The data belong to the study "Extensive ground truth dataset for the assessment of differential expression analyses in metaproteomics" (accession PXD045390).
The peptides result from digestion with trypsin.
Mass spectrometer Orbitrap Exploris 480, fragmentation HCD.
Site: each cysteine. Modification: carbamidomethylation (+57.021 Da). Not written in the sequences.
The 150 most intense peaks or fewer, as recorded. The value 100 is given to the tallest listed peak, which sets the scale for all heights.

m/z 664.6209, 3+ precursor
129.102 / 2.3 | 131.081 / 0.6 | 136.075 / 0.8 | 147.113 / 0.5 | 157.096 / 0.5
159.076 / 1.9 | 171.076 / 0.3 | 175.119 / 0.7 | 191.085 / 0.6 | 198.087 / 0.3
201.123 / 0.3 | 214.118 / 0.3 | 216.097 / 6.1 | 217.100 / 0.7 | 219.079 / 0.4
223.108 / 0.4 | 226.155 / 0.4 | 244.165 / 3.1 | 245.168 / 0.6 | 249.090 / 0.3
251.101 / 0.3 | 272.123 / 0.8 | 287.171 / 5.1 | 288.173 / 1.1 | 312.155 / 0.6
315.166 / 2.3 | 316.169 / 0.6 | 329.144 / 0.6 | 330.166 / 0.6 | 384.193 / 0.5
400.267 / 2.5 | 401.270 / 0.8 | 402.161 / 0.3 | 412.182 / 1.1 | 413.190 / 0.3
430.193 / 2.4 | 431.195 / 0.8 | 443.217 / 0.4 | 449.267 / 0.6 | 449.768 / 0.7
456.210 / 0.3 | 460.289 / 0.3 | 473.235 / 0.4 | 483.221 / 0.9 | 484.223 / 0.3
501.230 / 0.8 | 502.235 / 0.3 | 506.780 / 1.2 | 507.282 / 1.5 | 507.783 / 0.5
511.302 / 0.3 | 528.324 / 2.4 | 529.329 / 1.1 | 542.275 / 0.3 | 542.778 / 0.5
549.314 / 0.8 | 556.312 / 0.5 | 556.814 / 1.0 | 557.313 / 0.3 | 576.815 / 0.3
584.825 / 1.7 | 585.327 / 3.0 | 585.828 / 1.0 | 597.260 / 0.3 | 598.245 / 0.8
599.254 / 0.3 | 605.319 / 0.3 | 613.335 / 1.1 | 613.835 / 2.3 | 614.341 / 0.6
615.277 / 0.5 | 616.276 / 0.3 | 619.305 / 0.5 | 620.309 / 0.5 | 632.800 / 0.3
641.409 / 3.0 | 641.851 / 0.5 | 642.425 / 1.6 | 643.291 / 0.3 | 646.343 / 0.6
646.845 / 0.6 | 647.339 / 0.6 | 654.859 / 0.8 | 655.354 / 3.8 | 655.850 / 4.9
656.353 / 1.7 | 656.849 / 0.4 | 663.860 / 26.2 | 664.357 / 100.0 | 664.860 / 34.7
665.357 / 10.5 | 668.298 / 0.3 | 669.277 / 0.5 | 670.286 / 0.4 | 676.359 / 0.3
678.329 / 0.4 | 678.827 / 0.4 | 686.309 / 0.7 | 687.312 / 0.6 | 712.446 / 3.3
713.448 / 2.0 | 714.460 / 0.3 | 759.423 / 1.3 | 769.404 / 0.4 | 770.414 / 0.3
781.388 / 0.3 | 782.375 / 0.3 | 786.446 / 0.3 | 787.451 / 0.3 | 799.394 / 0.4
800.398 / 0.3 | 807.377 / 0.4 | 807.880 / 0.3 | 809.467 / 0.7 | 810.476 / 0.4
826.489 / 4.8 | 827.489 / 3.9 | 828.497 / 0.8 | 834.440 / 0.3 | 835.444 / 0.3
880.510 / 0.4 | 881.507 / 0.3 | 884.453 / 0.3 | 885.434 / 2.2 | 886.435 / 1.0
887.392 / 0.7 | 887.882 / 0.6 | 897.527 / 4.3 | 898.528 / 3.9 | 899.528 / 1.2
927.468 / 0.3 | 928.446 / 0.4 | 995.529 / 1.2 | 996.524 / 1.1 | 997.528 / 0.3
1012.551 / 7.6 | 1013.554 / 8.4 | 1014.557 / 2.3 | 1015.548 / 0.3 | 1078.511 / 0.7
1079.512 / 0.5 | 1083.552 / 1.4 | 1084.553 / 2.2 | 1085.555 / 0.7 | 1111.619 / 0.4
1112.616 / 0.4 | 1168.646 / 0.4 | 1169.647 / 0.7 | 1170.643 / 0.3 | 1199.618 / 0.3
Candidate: M(ox)ACEEGQEDHLTDLATR (90%)
Modifications: oxidation on M1 | Theoretical neutral mass: 1990.8361 Da | Precursor mass error: +2.4 ppm | Intensity explained: 2% | Bond coverage: 6 of 16 | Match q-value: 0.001 | Precursor neutral mass: 1990.841 Da | Order taken from the database: M1-A2, G6-L11, T12-D13, L14-T16
Marked peaks: 175.119 -> y(1), 191.085 -> a(2), 219.079 -> b(2), 330.166 -> y(6)-17^2, 460.289 -> y(4), 676.359 -> y(6), 678.329 -> y(12)^2, 678.827 -> y(12)^2+i, 807.377 -> y(14)^2, 807.880 -> y(14)^2+i, 887.392 -> y(15)^2